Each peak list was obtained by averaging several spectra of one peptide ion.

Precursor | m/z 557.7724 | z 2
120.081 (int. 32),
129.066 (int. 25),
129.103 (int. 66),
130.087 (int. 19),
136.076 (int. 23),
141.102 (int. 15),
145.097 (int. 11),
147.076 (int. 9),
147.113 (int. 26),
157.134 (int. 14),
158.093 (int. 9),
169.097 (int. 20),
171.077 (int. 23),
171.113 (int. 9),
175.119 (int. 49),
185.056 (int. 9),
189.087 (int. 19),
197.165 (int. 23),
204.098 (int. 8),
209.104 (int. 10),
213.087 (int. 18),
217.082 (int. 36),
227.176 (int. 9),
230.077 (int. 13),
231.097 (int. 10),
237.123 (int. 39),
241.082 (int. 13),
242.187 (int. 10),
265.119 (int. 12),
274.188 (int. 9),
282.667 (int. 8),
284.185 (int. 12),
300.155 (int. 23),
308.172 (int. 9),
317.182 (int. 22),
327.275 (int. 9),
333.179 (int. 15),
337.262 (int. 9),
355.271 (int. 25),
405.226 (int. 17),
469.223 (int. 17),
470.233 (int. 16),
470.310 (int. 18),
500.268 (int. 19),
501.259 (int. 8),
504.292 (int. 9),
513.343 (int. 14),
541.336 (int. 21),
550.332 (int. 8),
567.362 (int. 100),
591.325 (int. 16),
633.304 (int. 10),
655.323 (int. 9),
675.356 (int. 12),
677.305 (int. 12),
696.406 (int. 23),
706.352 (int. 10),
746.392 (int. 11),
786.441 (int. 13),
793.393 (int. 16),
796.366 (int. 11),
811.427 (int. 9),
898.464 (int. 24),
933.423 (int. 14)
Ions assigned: y1-NH3 158.093 | y1 175.119 | a2 189.087 | b2 217.082 | y2 274.188 | y5 2+ 284.185 | y4 470.310 | y5-NH3 550.332 | y5 567.362 | y6 696.406 | y7 811.427 | y8 898.464
Leading candidate: TDSDEPPVVR (prob. 0.99)
Explained intensity: 27%
Bond coverage: 7 of 9
Order not shown by the fragments: T1-D2, P7-V8

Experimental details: Species: Escherichia coli. Frag. method: HCD.